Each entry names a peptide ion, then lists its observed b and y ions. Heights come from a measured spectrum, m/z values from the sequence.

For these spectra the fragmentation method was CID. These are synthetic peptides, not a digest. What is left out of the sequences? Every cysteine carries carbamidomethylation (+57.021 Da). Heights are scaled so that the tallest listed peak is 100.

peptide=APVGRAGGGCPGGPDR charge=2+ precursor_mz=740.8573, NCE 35
268.166 2 b3
290.146 2 y2
325.187 2 b4
387.199 4 y3
436.688 2 y9 2+
442.214 2 b10 2+
444.220 5 y4
465.198 1 y10 2+
481.288 17 b5
501.242 4 y5
547.762 3 b13 2+
552.325 5 b6
578.767 3 y12 2+
596.288 1 b14 2+
598.294 29 y6
607.278 11 y13 2+
609.347 4 b7
653.802 5 b15 2+
656.812 8 y14 2+
666.368 5 b8
705.339 5 y15 2+
723.390 43 b9
758.325 6 y7
815.346 7 y8
872.368 6 y9
883.420 25 b10
929.389 27 y10
980.473 3 b11
1000.427 48 y11
1037.495 13 b12
1094.516 12 b13
1191.569 2 b14
1306.596 100 b15

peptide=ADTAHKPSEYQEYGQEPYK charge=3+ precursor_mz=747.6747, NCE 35
288.119 4 b3
310.176 5 y2
312.659 2 b6 2+
359.156 2 b4
404.701 1 b8 2+
407.229 30 y3
442.711 4 y7 2+
469.222 5 b9 2+
496.215 16 b5
507.232 2 y8 2+
536.271 17 y4
550.754 16 b10 2+
571.262 6 y9 2+
614.783 42 b11 2+
624.310 22 b6
652.793 12 y10 2+
664.330 9 y5
679.305 95 b12 2+
717.315 7 y11 2+
721.352 83 y6
760.836 23 b13 2+
789.347 10 b14 2+
808.395 2 b8
809.357 30 y13 2+
853.376 19 b15 2+
873.404 40 y14 2+
884.415 100 y7
917.898 49 b16 2+
937.437 16 b9
941.934 60 y15 2+
966.424 4 b17 2+
977.453 15 y16 2+
1013.457 78 y8
1027.976 13 y17 2+
1047.956 22 b18 2+
1085.490 1 y18 2+
1100.501 15 b10
1141.516 14 y9
1228.559 4 b11
1304.579 5 y10
1357.602 3 b12
1617.707 4 y13

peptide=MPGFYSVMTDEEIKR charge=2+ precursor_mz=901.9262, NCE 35
286.122 3 b3
303.214 6 y2
416.298 9 y3
433.190 9 b4
511.253 2 y8 2+
545.341 11 y4
560.787 2 y9 2+
596.254 16 b5
604.303 3 y10 2+
674.383 61 y5
683.286 4 b6
685.835 11 y11 2+
759.369 13 y12 2+
782.354 14 b7
787.880 55 y13 2+
789.410 35 y6
814.870 2 b14 2+
836.406 95 y14 2+
890.458 51 y7
913.395 3 b8
1014.442 2 b9
1021.498 100 y8
1120.567 36 y9
1129.469 26 b10
1207.599 86 y10
1258.512 2 b11
1370.662 61 y11
1387.554 4 b12
1500.639 4 b13
1517.730 4 y12
1574.752 11 y13
1628.734 5 b14
1671.805 2 y14

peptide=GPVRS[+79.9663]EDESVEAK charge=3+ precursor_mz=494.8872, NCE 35
147.113 6 y1
155.081 9 b2
174.100 1 y3 2+
205.629 3 b4 2+
218.150 53 y2
223.634 6 y4 2+
254.150 9 b3
267.150 11 y5 2+
289.128 6 b5 2+
331.671 12 y6 2+
347.193 22 y3
353.650 10 b6 2+
389.185 10 y7 2+
410.251 19 b4
411.163 60 b7 2+
446.261 50 y4
453.706 13 y8 2+
475.684 100 b8 2+
519.200 19 b9 2+
533.293 98 y5
537.205 4 y9 2+
568.735 19 b10 2+
577.249 8 b5
615.256 92 y10 2+
633.256 50 b11 2+
662.336 40 y6
664.790 43 y11 2+
668.774 9 b12 2+
706.292 6 b6
713.317 5 y12 2+
777.362 11 y7
821.319 8 b7
950.362 3 b8

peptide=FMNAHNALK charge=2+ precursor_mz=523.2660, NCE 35
260.197 4 y2
279.116 13 b2
291.672 2 y5 2+
331.234 4 y3
384.212 40 y7 2+
393.159 10 b3
445.277 17 y4
450.213 31 b8 2+
464.196 6 b4
582.336 30 y5
601.255 10 b5
653.373 25 y6
715.298 5 b6
767.416 100 y7
786.335 11 b7
898.456 4 y8
899.419 33 b8

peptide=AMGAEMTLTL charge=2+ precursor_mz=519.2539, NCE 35
203.085 49 b2
233.150 7 y2
260.106 7 b3
447.281 2 y4
591.227 4 b6
707.364 1 y6
778.401 22 y7
805.358 9 b8
835.423 100 y8
906.406 84 b9

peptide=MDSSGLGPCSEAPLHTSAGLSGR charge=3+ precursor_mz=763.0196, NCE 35
280.661 2 y6 2+
334.107 1 b3
443.230 2 y9 2+
478.160 2 b5
489.278 2 y5
499.773 1 y10 2+
548.299 10 y11 2+
560.315 2 y6
583.817 12 y12 2+
591.244 8 b6
647.347 3 y7
648.266 7 b7
691.855 7 y14 2+
745.319 21 b8
748.395 7 y8
770.332 1 b15 2+
820.856 45 b16 2+
848.907 100 y17 2+
864.372 2 b17 2+
885.454 2 y9
899.890 1 b18 2+
905.349 5 b9
928.401 2 b19 2+
933.960 22 y19 2+
977.476 12 y20 2+
984.943 16 b20 2+
992.381 1 b10
998.538 7 y10
1020.992 15 y21 2+
1028.459 3 b21 2+
1056.970 5 b22 2+
1078.505 6 y22 2+
1095.591 5 y11
1121.424 2 b11
1166.628 3 y12
1192.461 2 b12

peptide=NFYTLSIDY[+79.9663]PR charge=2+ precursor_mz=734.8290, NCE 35
262.119 10 b2
272.172 16 y2
425.182 26 b3
472.218 2 y7 2+
515.201 37 y3
522.742 1 y8 2+
526.230 14 b4
604.273 27 y9 2+
630.228 59 y4
639.314 19 b5
677.808 7 y10 2+
726.346 26 b6
743.312 28 y5
830.344 100 y6
839.430 6 b7
943.428 34 y7
954.457 18 b8
1044.476 51 y8
1197.486 13 b9
1207.539 40 y9

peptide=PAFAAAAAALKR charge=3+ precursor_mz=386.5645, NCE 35
169.097 13 b2
175.119 4 y1
208.653 2 y3 2+
244.171 7 y4 2+
279.690 10 y5 2+
303.214 6 y2
315.208 10 y6 2+
316.166 12 b3
350.727 11 y7 2+
416.298 12 y3
421.764 28 y9 2+
458.240 4 b5
487.335 17 y4
495.298 100 y10 2+
529.277 10 b6
530.817 52 y11 2+
558.372 13 y5
600.314 8 b7
629.409 8 y6
671.351 3 b8
700.446 4 y7
771.484 4 y8
842.521 1 y9

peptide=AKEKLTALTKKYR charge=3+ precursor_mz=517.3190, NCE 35
175.119 1 y1
200.139 5 b2
285.684 3 b5 2+
297.690 2 y4 2+
329.182 5 b3
338.182 5 y2
348.214 5 y5 2+
371.727 3 b7 2+
404.756 4 y6 2+
428.269 2 b8 2+
440.274 6 y7 2+
457.277 4 b4
466.277 19 y3
478.792 4 b9 2+
490.798 13 y8 2+
542.840 1 b10 2+
547.340 11 y9 2+
570.361 3 b5
594.372 11 y4
606.887 4 b11 2+
611.388 35 y10 2+
671.409 2 b6
675.909 100 y11 2+
688.419 2 b12 2+
695.420 12 y5
739.956 2 y12 2+
742.446 2 b7
808.504 3 y6
855.530 3 b8
879.541 3 y7
956.578 3 b9
980.589 4 y8
1093.673 2 y9

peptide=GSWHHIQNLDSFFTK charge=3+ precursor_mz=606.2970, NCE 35
248.160 4 y2
359.675 5 b6 2+
372.682 2 y6 2+
395.229 5 y3
423.704 30 b7 2+
468.199 5 b4
480.725 37 b8 2+
486.245 1 y8 2+
537.267 38 b9 2+
542.297 6 y4
550.275 7 y9 2+
594.781 62 b10 2+
629.329 31 y5
638.297 4 b11 2+
675.346 18 y11 2+
711.831 5 b12 2+
718.342 16 b6
744.356 100 y6
785.365 11 b13 2+
835.889 12 b14 2+
836.915 17 y13 2+
846.401 6 b7
857.440 16 y7
960.443 3 b8
971.483 33 y8
1099.542 4 y9
1212.626 1 y10

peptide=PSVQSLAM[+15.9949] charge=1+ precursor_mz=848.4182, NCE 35
284.160 5 b3
350.174 3 y3
412.219 60 b4
437.206 12 y4
499.251 19 b5
565.265 23 y5
612.335 55 b6
664.333 20 y6
683.372 100 b7

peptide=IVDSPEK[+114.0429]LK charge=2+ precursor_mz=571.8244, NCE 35
213.160 20 b2
260.197 4 y2
316.192 1 y4 2+
328.187 11 b3
364.719 9 y5 2+
408.235 3 y6 2+
415.219 15 b4
442.230 2 b7 2+
465.748 16 y7 2+
498.772 3 b8 2+
502.335 9 y3
512.271 3 b5
515.282 50 y8 2+
631.377 5 y4
641.314 6 b6
728.430 39 y5
815.462 27 y6
883.452 35 b7
930.489 100 y7
996.536 11 b8
1029.557 3 y8

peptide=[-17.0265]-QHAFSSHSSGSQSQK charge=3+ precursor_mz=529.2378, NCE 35
249.098 40 b2
275.171 1 y2
317.661 2 y6 2+
320.135 31 b3
321.138 5 b6 2+
362.203 3 y3
389.667 19 b7 2+
404.693 2 y8 2+
433.183 23 b8 2+
467.204 26 b4
473.223 21 y9 2+
476.699 9 b9 2+
490.262 5 y4
505.210 12 b10 2+
554.236 5 b5
560.255 47 y11 2+
577.294 3 y5
612.755 3 b12 2+
634.315 76 y6
641.268 3 b6
656.271 18 b13 2+
669.308 100 y13 2+
720.300 16 b14 2+
721.348 28 y7
778.327 3 b7
808.380 27 y8
945.438 2 y9
1032.470 1 y10